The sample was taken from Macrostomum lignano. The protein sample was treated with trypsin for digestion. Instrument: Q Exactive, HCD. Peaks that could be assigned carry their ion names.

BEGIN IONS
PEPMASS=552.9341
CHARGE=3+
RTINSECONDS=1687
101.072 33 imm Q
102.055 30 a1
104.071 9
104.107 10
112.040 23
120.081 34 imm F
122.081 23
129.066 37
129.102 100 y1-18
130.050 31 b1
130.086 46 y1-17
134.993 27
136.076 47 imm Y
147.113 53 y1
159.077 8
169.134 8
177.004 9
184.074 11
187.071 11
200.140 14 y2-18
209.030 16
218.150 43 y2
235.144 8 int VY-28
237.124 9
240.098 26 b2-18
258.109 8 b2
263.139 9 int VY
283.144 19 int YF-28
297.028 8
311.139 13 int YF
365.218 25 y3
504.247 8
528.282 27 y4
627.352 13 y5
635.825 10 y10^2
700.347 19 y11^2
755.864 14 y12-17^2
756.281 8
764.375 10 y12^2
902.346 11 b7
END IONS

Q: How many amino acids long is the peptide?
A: 13 residues.

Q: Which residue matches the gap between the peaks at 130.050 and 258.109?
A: The gap equals 128.059 and corresponds to glutamine (Q), which has a residue mass of 128.059.

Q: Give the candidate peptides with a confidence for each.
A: {"[Acetyl]-SQEDREDKVYFAK": "high"}

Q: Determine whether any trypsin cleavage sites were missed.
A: Cleavage was missed after R5 and K8, for a total of 2.

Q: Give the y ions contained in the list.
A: y1, y2, y3, y4, y5, y10, y11 and y12.

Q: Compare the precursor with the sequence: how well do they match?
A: The computed m/z is 552.9336; the error is therefore +0.8 ppm.